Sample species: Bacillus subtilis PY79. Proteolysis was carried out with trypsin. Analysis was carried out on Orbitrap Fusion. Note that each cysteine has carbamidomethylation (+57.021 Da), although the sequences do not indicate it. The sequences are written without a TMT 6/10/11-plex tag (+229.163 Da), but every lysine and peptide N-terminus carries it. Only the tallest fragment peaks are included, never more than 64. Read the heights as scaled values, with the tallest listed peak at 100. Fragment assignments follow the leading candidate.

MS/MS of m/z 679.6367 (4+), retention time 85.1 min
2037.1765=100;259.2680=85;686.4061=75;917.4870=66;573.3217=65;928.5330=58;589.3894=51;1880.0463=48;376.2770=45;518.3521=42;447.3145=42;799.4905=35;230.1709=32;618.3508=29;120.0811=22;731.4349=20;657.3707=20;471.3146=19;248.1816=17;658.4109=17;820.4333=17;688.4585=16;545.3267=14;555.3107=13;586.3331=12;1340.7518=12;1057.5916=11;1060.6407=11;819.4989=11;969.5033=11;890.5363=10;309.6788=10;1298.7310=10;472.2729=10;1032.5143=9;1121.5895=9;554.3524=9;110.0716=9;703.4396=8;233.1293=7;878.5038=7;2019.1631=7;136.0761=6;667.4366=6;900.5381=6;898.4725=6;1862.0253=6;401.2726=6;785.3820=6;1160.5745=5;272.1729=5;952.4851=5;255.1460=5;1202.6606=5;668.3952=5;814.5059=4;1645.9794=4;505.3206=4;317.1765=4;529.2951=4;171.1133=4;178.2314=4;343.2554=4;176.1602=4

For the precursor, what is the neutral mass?
2714.518 Da, obtained as 4 × (m/z − 1.00728).

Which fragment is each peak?
376.2770 (y(1) +K); 447.3145 (y(2) +A); 518.3521 (y(3) +A); 589.3894 (y(4) +A); 688.4585 (y(5) +V); 819.4989 (y(6) +M); 890.5363 (y(7) +A); 1060.6407 (y(9) +GL); 472.2729 (b(3) +AGN); 573.3217 (b(4) +T); 686.4061 (b(5) +I); 799.4905 (b(6) +I); 928.5330 (b(7) +E); 555.3107 (b(4)-H2O); 668.3952 (b(5)-H2O); 545.3267 (a(4)); 658.4109 (a(5)); 900.5381 (a(7)); 230.1709 (intact tag)

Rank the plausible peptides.
AGNTIIEPTSGNTGIGLAMVAAAK 99%